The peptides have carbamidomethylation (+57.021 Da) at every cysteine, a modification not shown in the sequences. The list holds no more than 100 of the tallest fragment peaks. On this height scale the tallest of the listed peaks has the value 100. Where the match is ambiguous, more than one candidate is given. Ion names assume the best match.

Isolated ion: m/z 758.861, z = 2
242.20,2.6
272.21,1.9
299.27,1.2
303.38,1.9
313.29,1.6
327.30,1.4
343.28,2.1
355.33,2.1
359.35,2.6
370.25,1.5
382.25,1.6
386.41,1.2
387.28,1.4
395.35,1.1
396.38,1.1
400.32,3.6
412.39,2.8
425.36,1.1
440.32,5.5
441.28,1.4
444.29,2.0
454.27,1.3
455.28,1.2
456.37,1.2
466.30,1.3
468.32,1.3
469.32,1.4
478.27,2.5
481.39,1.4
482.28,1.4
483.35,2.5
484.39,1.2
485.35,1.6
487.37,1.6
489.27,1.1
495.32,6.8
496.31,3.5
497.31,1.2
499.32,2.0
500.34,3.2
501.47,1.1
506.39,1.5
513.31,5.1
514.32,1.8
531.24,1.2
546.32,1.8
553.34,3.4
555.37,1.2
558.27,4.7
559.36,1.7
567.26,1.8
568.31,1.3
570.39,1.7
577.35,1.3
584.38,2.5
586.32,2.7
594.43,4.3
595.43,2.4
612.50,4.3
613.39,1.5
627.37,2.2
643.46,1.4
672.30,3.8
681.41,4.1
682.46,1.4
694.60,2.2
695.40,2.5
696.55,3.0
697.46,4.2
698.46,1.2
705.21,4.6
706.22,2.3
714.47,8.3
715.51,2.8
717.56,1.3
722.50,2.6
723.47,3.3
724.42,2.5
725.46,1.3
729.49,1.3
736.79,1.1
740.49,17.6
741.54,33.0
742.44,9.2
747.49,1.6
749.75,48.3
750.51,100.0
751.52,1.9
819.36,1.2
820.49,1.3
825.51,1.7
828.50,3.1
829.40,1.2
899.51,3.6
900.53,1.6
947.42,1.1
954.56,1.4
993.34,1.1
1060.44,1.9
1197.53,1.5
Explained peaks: 440.32: y3 +HQR; 553.34: y4 +I; 681.41: y5 +Q; 828.50: y6 +F; 899.51: y7 +A; 672.30: b6-17; 749.75: p-18^2+; 441.28: y3 13C; 682.46: y5 13C; 829.40: y6 13C; 900.53: y7 13C
Match: QCNSQAFQIHQR
Confidence: highly likely, 90%
PTMs: only the fixed ones
Elemental formula: C62H97N23O20S
Monoisotopic mass: 1515.7001 Da
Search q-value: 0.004
Protein: Carbohydrate kinase domain-containing protein (CGI_10016816, K1RM86)
Protein positions: 60-71
Species: Magallana gigas
Stretches of unproven order: Q1-Q5, H10-R12

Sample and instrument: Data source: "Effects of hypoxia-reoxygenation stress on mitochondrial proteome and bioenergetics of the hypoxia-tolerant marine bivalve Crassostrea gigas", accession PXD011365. Sampled organism(s): Magallana gigas. Digestion: trypsin. For these spectra the fragmentation method was CID. Expect fragment mass errors of up to 0.5 m/z.